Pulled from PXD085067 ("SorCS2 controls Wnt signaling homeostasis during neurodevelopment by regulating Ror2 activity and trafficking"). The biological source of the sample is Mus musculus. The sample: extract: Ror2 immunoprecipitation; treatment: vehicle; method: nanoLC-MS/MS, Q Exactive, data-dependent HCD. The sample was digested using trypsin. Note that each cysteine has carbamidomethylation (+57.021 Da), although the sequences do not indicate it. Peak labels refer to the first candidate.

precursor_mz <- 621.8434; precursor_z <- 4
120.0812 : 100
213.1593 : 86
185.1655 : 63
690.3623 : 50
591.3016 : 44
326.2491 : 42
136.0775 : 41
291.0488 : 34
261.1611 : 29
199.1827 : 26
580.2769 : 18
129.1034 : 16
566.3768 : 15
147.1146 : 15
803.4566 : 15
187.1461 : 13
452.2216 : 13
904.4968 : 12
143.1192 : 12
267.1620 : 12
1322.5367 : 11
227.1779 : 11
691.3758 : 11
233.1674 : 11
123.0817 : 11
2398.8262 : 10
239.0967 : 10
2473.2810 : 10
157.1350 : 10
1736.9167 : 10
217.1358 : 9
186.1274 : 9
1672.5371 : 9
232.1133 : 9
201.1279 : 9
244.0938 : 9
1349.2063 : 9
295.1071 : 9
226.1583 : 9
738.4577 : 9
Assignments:
m/z 120.0812: imm F
m/z 129.1034: y1-18
m/z 147.1146: y1
m/z 185.1655: a2
m/z 199.1827: int LI-28
m/z 213.1593: b2
m/z 227.1779: int LI
m/z 244.0938: int DQ
m/z 261.1611: y2
m/z 326.2491: b3
m/z 452.2216: int PPAAD
m/z 580.2769: int PPAADQ
m/z 591.3016: y5
m/z 690.3623: y6
m/z 738.4577: b7
m/z 803.4566: y7
m/z 904.4968: y8
Best hit: VLIFPPAADQVATGTVTIVCVANK
How sure: 0.90
Competing matches: nothing close
Mods: only the fixed ones; Formula: C112H186N28O33S; Theoretical neutral mass: 2483.3458 Da; Cleavages seen: 9 of 23; Cleavage: one end was not made by the enzyme; Stretches of unproven order: V1-L2, F4-A7, A8-V16, C20-A22